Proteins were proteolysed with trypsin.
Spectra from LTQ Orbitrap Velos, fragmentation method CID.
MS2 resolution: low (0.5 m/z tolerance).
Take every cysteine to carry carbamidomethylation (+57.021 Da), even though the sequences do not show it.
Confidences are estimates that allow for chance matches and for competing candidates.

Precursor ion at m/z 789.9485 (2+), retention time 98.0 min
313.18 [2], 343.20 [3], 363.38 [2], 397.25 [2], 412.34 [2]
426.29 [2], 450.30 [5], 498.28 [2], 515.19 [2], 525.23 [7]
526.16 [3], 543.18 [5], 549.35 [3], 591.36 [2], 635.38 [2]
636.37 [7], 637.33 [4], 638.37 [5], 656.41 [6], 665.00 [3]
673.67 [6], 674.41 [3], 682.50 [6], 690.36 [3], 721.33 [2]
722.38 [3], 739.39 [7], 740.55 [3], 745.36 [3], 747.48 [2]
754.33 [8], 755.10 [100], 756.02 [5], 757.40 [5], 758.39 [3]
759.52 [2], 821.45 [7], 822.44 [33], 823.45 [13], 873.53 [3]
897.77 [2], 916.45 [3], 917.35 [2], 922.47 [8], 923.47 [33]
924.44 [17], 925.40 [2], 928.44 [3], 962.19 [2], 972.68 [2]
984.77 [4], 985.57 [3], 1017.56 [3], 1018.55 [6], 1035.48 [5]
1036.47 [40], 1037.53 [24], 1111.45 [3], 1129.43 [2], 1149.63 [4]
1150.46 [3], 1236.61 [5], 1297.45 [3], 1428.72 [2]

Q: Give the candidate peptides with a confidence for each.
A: VDQSILTGESVSVIK[Label:2H(4)] (confidence 99%)

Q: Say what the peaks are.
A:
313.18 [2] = ?, 343.20 [3] = b3, 363.38 [2] = y3, 397.25 [2] = ?, 412.34 [2] = ?
426.29 [2] = ?, 450.30 [5] = y4, 498.28 [2] = ?, 515.19 [2] = a5, 525.23 [7] = b5-H2O
526.16 [3] = ?, 543.18 [5] = b5, 549.35 [3] = y5, 591.36 [2] = ?, 635.38 [2] = ?
636.37 [7] = y6, 637.33 [4] = ?, 638.37 [5] = b6-H2O, 656.41 [6] = b6, 665.00 [3] = ?
673.67 [6] = ?, 674.41 [3] = ?, 682.50 [6] = ?, 690.36 [3] = ?, 721.33 [2] = ?
722.38 [3] = ?, 739.39 [7] = b7-H2O, 740.55 [3] = ?, 745.36 [3] = ?, 747.48 [2] = y7-H2O
754.33 [8] = ?, 755.10 [100] = ?, 756.02 [5] = ?, 757.40 [5] = b7, 758.39 [3] = ?
759.52 [2] = ?, 821.45 [7] = ?, 822.44 [33] = y8, 823.45 [13] = y8+i, 873.53 [3] = ?
897.77 [2] = ?, 916.45 [3] = ?, 917.35 [2] = ?, 922.47 [8] = ?, 923.47 [33] = y9
924.44 [17] = y9+i, 925.40 [2] = ?, 928.44 [3] = ?, 962.19 [2] = ?, 972.68 [2] = ?
984.77 [4] = ?, 985.57 [3] = ?, 1017.56 [3] = ?, 1018.55 [6] = y10-H2O, 1035.48 [5] = ?
1036.47 [40] = y10, 1037.53 [24] = y10+i, 1111.45 [3] = b11-H2O, 1129.43 [2] = ?, 1149.63 [4] = y11
1150.46 [3] = y11+i, 1236.61 [5] = y12, 1297.45 [3] = ?, 1428.72 [2] = b14

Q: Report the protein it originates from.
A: Sarcoplasmic/endoplasmic reticulum calcium ATPase 1 (ATP2A1, O14983), residues 175 to 189; number of other genes with the same peptide: 1.

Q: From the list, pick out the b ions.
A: b3, b5, b6, b7 and b14.

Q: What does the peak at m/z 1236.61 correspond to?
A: At m/z 1236.61 the ion is y12, which denotes the last 12 residues (SILTGESVSVIK), charge 1+.